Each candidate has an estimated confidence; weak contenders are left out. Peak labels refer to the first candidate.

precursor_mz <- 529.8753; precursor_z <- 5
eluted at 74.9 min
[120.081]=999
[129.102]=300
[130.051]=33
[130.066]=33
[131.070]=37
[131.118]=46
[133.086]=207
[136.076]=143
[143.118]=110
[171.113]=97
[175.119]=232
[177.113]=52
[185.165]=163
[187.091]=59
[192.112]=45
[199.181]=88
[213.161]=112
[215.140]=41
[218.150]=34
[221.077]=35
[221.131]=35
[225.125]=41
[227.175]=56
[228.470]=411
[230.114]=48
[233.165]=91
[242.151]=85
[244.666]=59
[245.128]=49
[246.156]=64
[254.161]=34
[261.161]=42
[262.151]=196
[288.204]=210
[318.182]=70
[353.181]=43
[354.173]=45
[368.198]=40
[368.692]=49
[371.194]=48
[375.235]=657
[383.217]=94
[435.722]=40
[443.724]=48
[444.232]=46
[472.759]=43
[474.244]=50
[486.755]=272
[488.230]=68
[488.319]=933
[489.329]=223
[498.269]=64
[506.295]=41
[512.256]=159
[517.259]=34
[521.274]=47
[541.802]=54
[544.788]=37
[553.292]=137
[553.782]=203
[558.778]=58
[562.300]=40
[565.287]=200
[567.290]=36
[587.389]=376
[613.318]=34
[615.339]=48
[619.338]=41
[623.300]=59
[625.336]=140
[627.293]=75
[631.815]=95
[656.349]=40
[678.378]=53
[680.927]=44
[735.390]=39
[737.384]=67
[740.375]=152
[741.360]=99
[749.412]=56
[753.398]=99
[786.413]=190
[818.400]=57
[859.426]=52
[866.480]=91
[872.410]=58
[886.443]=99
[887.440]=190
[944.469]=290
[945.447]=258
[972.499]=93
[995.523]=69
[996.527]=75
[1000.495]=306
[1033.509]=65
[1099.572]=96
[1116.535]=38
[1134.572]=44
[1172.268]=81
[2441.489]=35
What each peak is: Imm-F (120.081); y1 (175.119); y9-NH3++ (553.782); y4 (512.256); b6-NH3 (740.375); Imm-Y (136.076); y5 (625.336); y9-H2O++ (553.292); y6 (753.398); b7 (886.443); b10++ (631.815); y3 (383.217); y7 (866.480); y8 isotope (996.527); y8 (995.523); b8 (1033.509); y2 (246.156); y8++ (498.269); b10-NH3++ (623.300); b9-H2O++ (558.778); y6-NH3++ (368.692); b7++ (443.724); LQE internal (371.194); y3++ (192.112); b9 (1134.572); LQE-H2O internal (353.181); b5 (656.349); y9++ (562.300); y6-H2O++ (368.198); y6-H2O (735.390); b9-H2O (1116.535); b8++ (517.259)
First choice: KHLNYTEFTQFLQELQLEHAR
Certainty: 0.99
Other possibilities: none close
PTMs: none
Elemental formula: C120H181N33O35
Precursor error: +0.1 ppm
Cleavages seen: 14 of 20
Source protein: Electrogenic aspartate/glutamate antiporter SLC25A12, mitochondrial (SLC25A12, O75746)
Species: Homo sapiens
Observed mass: 2644.340 Da

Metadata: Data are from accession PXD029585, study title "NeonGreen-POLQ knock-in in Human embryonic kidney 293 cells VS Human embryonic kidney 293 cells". Sample species: Homo sapiens. Recorded for this sample: strain: HEK-293T; material: nuclear extract; extract: mNeonGreen-Trap immunoprecipitation. The peptides result from digestion with trypsin. MS instrument: Orbitrap Exploris 480 | fragmentation: HCD.